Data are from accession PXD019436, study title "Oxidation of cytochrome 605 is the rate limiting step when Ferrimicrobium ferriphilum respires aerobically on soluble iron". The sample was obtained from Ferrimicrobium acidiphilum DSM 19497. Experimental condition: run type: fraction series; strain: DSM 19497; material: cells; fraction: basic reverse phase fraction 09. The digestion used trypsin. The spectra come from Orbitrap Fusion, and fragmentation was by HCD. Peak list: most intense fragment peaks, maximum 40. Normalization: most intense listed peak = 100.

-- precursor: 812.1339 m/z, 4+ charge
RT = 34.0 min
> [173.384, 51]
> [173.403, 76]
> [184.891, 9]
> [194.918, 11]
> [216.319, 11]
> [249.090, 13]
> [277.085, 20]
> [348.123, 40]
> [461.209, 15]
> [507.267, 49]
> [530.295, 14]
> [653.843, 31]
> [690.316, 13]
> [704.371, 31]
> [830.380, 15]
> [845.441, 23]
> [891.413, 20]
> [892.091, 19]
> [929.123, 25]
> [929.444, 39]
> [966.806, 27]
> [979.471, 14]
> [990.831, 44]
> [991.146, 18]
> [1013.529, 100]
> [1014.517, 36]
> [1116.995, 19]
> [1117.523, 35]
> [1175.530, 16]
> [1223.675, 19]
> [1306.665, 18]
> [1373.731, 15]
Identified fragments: 249.090 -> a2 | 277.085 -> b2 | 348.123 -> b3 | 461.209 -> b4 | 507.267 -> y10++ | 845.441 -> y8 | 891.413 -> y24+++ | 929.123 -> y25+++ | 966.806 -> y26+++ | 1013.529 -> y10 | 1116.995 -> b19++ | 1223.675 -> y12
Best candidate: M[Oxidation]EAIIWDEGM[Oxidation]GDKFHTEPIPANLEAAAEK (0.90)
PTMs: oxidation on M1 and oxidation on M10
Error: +0.3 ppm
Matched intensity: 42%
Backbone bonds with an ion: 7 of 28
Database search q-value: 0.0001
From protein: Elongation factor G (fusA2, A0A0D8FXL9)
Position in protein: 183-211
Taxon: Ferrimicrobium acidiphilum
Order taken from the database: M1-E2, W6-E17, P18-I19, P20-A21, N22-K29